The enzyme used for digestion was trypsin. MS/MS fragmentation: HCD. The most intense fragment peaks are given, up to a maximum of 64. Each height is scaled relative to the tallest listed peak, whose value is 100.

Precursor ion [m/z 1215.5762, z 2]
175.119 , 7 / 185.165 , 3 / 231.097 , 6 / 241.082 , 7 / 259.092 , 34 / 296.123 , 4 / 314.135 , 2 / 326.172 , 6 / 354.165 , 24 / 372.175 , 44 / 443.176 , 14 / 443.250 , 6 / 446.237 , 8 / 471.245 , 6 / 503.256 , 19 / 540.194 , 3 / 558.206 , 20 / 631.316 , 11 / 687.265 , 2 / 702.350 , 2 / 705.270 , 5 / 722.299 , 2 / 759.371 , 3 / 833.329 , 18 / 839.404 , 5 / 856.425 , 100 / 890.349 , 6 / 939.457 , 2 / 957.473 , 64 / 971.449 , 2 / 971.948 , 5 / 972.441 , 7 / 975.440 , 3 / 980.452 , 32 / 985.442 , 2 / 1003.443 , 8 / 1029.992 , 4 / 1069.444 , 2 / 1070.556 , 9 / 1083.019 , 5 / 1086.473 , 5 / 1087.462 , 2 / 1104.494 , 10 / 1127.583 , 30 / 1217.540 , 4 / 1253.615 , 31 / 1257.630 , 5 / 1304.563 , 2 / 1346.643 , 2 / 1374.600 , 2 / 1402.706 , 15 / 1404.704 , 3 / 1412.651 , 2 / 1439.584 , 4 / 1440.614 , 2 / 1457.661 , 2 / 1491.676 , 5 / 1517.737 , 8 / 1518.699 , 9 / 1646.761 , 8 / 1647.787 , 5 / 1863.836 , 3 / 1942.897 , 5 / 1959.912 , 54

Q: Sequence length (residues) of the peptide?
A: 23 residues.

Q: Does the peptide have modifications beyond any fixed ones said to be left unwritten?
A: No.

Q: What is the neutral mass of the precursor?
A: The expression (m/z − 1.00728) × 2 evaluates to 2429.138 Da.

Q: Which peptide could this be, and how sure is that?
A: EELVPSEEDFQGITPGAQGPSSR - 0.99

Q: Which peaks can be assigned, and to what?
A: 175.12: y_1, 231.10: a_2, 241.08: b_2-H2O, 259.09: b_2, 296.12: internal-PSE-H2O, 314.14: internal-PSE, 354.17: b_3-H2O, 372.18: b_3, 443.18: internal-PSEE, 443.25: a_4, 446.24: y_4, 471.25: b_4, 503.26: y_5, 558.21: internal-PSEED, 631.32: y_6, 702.35: y_7, 705.27: internal-PSEEDF, 759.37: y_8, 839.40: y_9-NH3, 856.43: y_9, 939.46: y_10-H2O, 957.47: y_10, 971.45: y_19-H2O²⁺, 971.95: y_19-NH3²⁺, 972.44: y_19-NH3²⁺+i, 980.45: y_19²⁺, 1029.99: y_20²⁺, 1070.56: y_11, 1127.58: y_12, 1402.71: y_14, 1517.74: y_15, 1646.76: y_16, 1942.90: y_19-NH3, 1959.91: y_19

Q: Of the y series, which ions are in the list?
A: y1, y4, y5, y6, y7, y8, y9, y10, y11, y12, y14, y15, y16, y19 and y20.

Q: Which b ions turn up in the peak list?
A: b2, b3 and b4.

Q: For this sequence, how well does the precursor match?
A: Using the theoretical m/z of 1215.5746, one obtains an error of +1.3 ppm.